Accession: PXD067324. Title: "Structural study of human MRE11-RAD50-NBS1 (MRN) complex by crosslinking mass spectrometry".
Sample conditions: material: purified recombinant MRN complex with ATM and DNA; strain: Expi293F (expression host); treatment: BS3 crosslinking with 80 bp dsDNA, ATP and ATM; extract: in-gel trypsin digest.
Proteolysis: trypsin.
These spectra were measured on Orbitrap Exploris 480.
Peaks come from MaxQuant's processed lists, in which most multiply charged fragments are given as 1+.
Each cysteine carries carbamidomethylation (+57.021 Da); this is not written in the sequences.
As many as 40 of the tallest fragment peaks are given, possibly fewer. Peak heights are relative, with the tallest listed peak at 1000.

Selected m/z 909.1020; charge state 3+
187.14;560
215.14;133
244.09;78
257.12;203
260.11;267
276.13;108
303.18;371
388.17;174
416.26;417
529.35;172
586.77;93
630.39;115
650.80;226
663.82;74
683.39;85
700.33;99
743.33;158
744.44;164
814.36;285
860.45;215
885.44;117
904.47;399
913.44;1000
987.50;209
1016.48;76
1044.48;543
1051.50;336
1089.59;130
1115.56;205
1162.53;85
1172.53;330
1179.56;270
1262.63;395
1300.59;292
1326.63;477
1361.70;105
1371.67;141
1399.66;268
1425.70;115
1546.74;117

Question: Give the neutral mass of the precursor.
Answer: 2724.284 Da. Working: subtract the proton mass 1.00728 from the m/z, then multiply by 3.

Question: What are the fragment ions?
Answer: 187.14: TL-CO internal, 215.14: TL internal, 244.09: QD internal, 257.12: QQ internal, 260.11: MQ internal, 276.13: FQ internal, 303.18: y2, 388.17: MQQ internal, 416.26: y3, 529.35: y4, 586.77: b10^2, 630.39: y5, 650.80: b11^2, 663.82: y10^2, 700.33: b12^2, 743.33: b6, 744.44: y6, 814.36: b7, 885.44: a8, 904.47: y7, 913.44: b8, 987.50: y8-CH4SO, 1016.48: a9, 1044.48: b9, 1051.50: y8, 1115.56: y9-CH4SO, 1162.53: y9-NH3, 1172.53: b10, 1179.56: y9, 1262.63: y10-CH4SO, 1300.59: b11, 1326.63: y10, 1361.70: y11-CH4SO, 1371.67: a12, 1399.66: b12, 1425.70: y11, 1546.74: b13

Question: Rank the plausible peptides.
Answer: DDLRQDAVMQQVFQM(ox)CNTLLQR [very high]

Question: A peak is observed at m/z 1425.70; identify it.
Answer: The signal at m/z 1425.70 corresponds to y11, namely the last 11 residues (VFQMCNTLLQR), charge 1+.

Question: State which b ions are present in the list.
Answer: b6, b7, b8, b9, b10, b11, b12 and b13.

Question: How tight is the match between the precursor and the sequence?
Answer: Expected m/z 909.1000; deviation +2.2 ppm.

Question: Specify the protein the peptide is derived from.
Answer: Serine-protein kinase ATM (ATM, Q13315), residues 2720 to 2741.